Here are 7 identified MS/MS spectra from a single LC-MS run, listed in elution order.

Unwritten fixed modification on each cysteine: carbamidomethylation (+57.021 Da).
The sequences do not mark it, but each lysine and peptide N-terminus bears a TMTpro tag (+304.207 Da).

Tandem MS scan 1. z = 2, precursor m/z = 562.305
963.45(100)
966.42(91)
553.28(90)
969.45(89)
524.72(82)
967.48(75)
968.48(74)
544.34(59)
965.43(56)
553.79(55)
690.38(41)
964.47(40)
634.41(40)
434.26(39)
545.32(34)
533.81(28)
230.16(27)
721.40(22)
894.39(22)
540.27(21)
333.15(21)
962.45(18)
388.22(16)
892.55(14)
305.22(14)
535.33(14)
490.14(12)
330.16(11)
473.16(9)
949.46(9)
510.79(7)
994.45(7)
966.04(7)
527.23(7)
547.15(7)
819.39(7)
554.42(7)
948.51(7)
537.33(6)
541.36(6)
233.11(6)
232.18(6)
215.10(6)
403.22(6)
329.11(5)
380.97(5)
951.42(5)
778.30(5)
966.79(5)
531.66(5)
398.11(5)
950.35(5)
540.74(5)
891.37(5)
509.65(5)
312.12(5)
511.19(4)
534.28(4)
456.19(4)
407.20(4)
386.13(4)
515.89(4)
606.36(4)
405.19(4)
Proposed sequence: ETVSGNRG - very high, 99%
Assigned peaks: 215.10 -> y_2-17; 232.18 -> y_2; 329.11 -> y_3-17; 386.13 -> y_4-17; 403.22 -> y_4; 434.26 -> b_1; 473.16 -> y_5-17; 490.14 -> y_5; 535.33 -> b_2; 553.28 -> prec-18^2; 606.36 -> a_3; 634.41 -> b_3; 690.38 -> y_7; 721.40 -> b_4; 778.30 -> b_5; 892.55 -> b_6

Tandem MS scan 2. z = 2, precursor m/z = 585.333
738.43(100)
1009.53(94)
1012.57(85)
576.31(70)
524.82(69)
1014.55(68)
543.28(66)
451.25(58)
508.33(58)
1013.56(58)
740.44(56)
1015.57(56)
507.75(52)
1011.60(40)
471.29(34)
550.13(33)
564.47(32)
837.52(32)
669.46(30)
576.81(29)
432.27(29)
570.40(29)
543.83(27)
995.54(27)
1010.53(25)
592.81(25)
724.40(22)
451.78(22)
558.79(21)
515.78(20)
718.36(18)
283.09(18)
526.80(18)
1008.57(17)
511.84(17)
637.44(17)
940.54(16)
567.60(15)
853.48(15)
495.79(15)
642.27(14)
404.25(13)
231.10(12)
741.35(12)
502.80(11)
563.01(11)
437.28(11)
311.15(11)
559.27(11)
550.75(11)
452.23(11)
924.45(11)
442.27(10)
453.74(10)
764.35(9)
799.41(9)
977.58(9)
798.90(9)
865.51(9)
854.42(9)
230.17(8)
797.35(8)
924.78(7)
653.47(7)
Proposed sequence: FNSALSAR - high, 90%
Assigned peaks: 576.31 -> prec-18^2; 653.47 -> b_3; 718.36 -> y_7; 724.40 -> b_4; 837.52 -> b_5; 924.45 -> b_6; 977.58 -> b_7-18; 995.54 -> b_7

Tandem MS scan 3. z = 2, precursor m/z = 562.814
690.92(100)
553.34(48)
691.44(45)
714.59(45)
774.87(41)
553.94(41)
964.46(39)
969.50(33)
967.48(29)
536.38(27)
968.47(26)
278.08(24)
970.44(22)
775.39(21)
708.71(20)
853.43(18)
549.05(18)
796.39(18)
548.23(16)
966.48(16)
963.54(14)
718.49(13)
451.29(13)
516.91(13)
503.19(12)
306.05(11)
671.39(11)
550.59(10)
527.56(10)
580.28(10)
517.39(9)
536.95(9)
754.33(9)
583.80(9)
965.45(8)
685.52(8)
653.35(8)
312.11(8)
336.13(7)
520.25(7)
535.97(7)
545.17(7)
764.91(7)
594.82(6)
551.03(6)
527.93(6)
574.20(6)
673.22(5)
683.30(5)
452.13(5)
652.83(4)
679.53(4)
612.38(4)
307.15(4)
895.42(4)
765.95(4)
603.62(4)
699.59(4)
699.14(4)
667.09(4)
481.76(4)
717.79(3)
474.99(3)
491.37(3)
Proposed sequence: FCALGPR - high, 90%
Assigned peaks: 312.11 -> y_3-17; 553.34 -> prec-18^2; 612.38 -> b_2; 673.22 -> y_6; 683.30 -> b_3; 796.39 -> b_4; 853.43 -> b_5

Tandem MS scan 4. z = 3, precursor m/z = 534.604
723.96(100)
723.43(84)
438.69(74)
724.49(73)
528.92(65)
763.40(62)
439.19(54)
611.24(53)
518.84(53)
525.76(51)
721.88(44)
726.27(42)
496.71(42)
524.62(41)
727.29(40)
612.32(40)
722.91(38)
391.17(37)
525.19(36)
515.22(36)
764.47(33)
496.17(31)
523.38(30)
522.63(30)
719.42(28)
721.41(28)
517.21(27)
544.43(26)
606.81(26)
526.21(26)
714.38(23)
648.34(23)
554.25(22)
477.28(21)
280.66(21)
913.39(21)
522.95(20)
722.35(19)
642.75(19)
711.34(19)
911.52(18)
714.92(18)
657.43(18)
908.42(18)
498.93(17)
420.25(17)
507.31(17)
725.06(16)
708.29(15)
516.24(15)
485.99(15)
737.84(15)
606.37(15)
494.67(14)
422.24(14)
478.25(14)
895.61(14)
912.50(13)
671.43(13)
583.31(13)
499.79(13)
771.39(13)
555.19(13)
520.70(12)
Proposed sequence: TELDLDGYTDR - very high, 99%
Assigned peaks: 391.17 -> y_3; 420.25 -> y_7^2; 438.69 -> b_5^2; 496.71 -> b_6^2; 507.31 -> a_2; 517.21 -> b_2-18; 524.62 -> b_7^2; 528.92 -> prec-18^3; 554.25 -> y_4; 606.37 -> b_8^2; 611.24 -> y_5; 648.34 -> b_3; 714.38 -> b_10^2; 726.27 -> y_6; 763.40 -> b_4; 764.47 -> b_4 iso1

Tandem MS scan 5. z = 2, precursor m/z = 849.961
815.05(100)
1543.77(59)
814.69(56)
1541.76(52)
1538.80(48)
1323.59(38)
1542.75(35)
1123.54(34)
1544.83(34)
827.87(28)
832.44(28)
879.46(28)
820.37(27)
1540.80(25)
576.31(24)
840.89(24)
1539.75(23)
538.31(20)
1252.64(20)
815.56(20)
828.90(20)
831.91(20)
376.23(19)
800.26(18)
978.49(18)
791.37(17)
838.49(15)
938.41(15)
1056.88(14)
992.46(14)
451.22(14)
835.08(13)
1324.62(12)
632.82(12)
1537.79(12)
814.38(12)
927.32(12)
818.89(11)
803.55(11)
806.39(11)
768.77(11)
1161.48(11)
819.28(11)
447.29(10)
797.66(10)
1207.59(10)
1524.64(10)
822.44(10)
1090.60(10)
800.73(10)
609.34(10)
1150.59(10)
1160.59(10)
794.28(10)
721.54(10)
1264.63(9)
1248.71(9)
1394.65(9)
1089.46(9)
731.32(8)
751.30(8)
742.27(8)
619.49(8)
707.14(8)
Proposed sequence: AAEMLGTTQGFLR - very high, 99%
Assigned peaks: 376.23 -> b_1; 447.29 -> b_2; 576.31 -> b_3; 820.37 -> b_5; 822.44 -> y_7; 840.89 -> prec-18^2; 879.46 -> y_8; 978.49 -> b_7; 992.46 -> y_9; 1123.54 -> y_10; 1207.59 -> b_9; 1252.64 -> y_11; 1264.63 -> b_10; 1323.59 -> y_12; 1324.62 -> y_12 iso1; 1394.65 -> b_11-17; 1524.64 -> b_12

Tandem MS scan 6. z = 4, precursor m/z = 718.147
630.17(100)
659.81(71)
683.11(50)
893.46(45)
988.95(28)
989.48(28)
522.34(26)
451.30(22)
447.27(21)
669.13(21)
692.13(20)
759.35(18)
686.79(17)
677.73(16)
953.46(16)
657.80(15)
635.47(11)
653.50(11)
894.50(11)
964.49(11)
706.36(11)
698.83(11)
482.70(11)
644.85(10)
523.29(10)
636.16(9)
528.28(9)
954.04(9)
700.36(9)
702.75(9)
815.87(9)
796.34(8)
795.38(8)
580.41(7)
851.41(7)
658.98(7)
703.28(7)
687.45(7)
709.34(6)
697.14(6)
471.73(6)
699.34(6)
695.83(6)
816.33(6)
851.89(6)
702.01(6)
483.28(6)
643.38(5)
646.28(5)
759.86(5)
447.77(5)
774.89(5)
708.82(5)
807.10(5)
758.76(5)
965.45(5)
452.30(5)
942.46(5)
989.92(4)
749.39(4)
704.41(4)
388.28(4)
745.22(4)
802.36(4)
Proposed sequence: TEFLFLDDSTKAPSEEK - very high, 99%
Assigned peaks: 447.27 -> y_5^2; 451.30 -> y_1; 452.30 -> y_1 iso1; 482.70 -> y_6^2; 580.41 -> y_2; 686.79 -> b_9^2; 709.34 -> y_3; 749.39 -> y_8^2; 795.38 -> b_4; 796.34 -> y_4; 893.46 -> y_5; 894.50 -> y_5 iso1; 942.46 -> b_5; 953.46 -> b_11^2; 964.49 -> y_6; 965.45 -> y_6 iso1; 988.95 -> b_12^2

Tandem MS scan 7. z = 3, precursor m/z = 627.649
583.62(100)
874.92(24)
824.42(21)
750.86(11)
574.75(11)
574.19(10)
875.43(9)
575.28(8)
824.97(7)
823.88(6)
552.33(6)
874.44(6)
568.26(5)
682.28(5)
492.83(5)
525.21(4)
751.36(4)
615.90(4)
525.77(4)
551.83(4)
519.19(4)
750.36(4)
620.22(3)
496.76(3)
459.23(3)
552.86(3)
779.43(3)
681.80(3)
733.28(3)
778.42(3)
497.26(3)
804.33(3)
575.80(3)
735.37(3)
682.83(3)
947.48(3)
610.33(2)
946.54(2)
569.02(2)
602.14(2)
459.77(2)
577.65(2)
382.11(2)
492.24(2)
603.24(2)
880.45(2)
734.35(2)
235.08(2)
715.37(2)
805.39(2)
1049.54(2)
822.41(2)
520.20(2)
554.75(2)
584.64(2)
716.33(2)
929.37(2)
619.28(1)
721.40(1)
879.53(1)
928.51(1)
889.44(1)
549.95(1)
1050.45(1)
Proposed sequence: DWESLGGVLTHFTD - high, 90%
Assigned peaks: 382.11 -> y_3; 519.19 -> y_4; 520.20 -> y_4 iso1; 574.19 -> y_11^2; 574.75 -> b_8^2; 583.62 -> b_13^3; 620.22 -> y_5; 733.28 -> y_6; 735.37 -> b_3; 750.86 -> b_11^2; 804.33 -> b_4-18; 805.39 -> b_4-18 iso1; 824.42 -> b_12^2; 874.92 -> b_13^2; 946.54 -> y_9

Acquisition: Sample species: Streptomyces formicae. Recorded for this sample: material: whole-cell biomass; medium: SFM agar; time: 5 days growth. Digestion: trypsin. Peptides were fragmented with CID and the spectra were recorded on Orbitrap Eclipse. Fragment m/z values are accurate only to about 0.5.